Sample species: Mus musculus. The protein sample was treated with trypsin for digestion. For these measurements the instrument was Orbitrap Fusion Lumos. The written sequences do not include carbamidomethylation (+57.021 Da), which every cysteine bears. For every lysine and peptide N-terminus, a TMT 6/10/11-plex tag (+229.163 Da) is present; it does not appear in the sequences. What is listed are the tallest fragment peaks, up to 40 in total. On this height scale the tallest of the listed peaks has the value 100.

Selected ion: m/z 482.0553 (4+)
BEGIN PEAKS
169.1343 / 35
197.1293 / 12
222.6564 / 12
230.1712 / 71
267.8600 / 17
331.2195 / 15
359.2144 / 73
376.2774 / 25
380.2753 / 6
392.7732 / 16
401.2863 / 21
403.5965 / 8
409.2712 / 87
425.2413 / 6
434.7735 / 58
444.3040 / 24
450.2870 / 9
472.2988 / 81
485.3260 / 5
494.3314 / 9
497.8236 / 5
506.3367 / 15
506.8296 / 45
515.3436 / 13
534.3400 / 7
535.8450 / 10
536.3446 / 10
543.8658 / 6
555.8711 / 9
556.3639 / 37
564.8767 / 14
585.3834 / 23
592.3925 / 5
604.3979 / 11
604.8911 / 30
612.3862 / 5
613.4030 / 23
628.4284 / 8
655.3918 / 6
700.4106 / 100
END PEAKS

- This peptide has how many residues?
  Its length is 12 residues.

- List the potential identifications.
  EIIDPVLDRIRK
Match confidence: firm, 99%

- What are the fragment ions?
  y1+ (376.28), y4++ (401.29), y4+++ (267.86), y6++ (515.34), y7++ (564.88), y8++ (613.40), y8+++ (409.27), b1+ (359.21), b2+ (472.30), b3+ (585.38), b4+ (700.41), y4-NH3++ (392.77), y5-NH3++ (450.29), y6-H2O++ (506.34), y6-NH3++ (506.83), y7-H2O++ (555.87), y7-NH3++ (556.36), y8-H2O++ (604.40), y8-NH3++ (604.89), a1+ (331.22), a2+ (444.30), int PV-CO (169.13), int PV (197.13), int IDPV (425.24), cleaved tag (230.17)

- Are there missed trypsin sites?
  Yes; the enzyme missed 2, after R9 and R11.

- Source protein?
  Tubulin alpha-4A chain (Tuba4a, P68368), residues 113 to 124.

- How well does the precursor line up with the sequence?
  The mass error is +2.4 ppm, as the calculated m/z is 482.0542.